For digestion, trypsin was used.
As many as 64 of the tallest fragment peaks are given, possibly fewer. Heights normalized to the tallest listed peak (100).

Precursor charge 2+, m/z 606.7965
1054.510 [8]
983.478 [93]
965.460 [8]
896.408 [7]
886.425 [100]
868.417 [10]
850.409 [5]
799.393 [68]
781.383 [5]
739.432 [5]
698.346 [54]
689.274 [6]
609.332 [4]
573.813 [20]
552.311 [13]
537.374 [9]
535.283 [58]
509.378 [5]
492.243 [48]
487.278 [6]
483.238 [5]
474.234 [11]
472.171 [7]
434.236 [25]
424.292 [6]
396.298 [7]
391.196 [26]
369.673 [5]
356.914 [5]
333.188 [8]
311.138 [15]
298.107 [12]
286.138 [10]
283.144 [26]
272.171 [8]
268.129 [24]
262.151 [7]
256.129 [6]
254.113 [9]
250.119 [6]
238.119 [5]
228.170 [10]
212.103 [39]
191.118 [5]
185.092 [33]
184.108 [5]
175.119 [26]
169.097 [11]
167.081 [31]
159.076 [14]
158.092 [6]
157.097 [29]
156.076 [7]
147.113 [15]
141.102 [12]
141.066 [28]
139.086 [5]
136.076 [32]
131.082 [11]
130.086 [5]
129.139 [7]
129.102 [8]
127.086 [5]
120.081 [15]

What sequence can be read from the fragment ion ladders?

The precursor is at m/z 606.7965, its charge is 2+, and its neutral mass is 1211.578 Da.

Here is the y series, read from the C-terminus and starting from water plus a proton (19.018):
y1 175.119: +156.101 = R
y2 262.151: +87.032 = S
y3 333.188: +71.037 = A
y4 434.236: +101.048 = T
y5 535.283: +101.047 = T
y6 698.346: +163.063 = Y
y7 799.393: +101.047 = T
y8 886.425: +87.032 = S
y9 983.478: +97.053 = P
y10 1054.510: +71.032 = A
Final y -> MH+: 158.08 = maybe A + S, or G + T; order not shown

So far the sequence reads <gap 158.08>APSTYTTASR, with masses in place of the unread parts.

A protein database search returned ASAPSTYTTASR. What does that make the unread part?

- AS: calculated 158.069, observed 158.08
Its calculated mass is 1211.578 Da, and the precursor gives 1211.578.

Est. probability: 99%
Ion assignments:
175.119  y1
262.151  y2
333.188  y3
434.236  y4
535.283  y5
698.346  y6
799.393  y7
886.425  y8
983.478  y9
492.243  y9++
1054.510  y10
159.076  b2
158.092  y1-NH3
781.383  y7-H2O
391.196  y7-H2O++
868.417  y8-H2O
965.460  y9-H2O
483.238  y9-H2O++
141.066  b2-H2O
212.103  b3-H2O
131.082  a2
141.102  int(AP-CO)
157.097  int(PS-CO)
167.081  int(PS-H2O)
169.097  int(AP)
185.092  int(PS)
238.119  int(SAP-H2O)
256.129  int(SAP)
268.129  int(PST-H2O)
286.138  int(PST)
136.076  immonium Y